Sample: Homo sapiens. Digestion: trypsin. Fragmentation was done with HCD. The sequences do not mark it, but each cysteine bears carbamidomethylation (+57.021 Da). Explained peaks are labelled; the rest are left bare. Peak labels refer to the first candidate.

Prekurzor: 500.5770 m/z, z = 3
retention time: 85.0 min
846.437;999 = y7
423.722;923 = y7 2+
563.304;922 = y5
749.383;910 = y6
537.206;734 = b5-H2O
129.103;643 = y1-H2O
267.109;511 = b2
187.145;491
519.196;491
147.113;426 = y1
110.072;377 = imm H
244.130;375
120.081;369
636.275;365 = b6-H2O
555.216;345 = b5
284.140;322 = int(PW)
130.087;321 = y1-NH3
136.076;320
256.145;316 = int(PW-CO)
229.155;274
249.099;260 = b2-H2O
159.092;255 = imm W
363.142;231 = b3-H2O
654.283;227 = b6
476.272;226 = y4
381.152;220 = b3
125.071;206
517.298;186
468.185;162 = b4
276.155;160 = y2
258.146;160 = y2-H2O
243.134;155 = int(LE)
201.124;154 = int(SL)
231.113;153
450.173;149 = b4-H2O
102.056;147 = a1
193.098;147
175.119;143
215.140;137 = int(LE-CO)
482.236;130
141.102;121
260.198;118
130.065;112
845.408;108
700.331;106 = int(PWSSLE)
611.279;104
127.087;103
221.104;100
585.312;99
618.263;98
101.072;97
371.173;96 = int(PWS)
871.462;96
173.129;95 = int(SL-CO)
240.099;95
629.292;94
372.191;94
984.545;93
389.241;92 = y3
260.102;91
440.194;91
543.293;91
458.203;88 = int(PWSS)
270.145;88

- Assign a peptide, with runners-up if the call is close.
  EHNSSVPWSSLEK
Match confidence: 0.99

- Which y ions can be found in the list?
  y1, y2, y3, y4, y5, y6 and y7.

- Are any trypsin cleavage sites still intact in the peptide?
  None present.

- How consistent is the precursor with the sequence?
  +2.6 ppm, based on a calculated m/z of 500.5757.

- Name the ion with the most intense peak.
  Peak at m/z 846.437, assigned y7: the last 7 residues (PWSSLEK), charge 1+.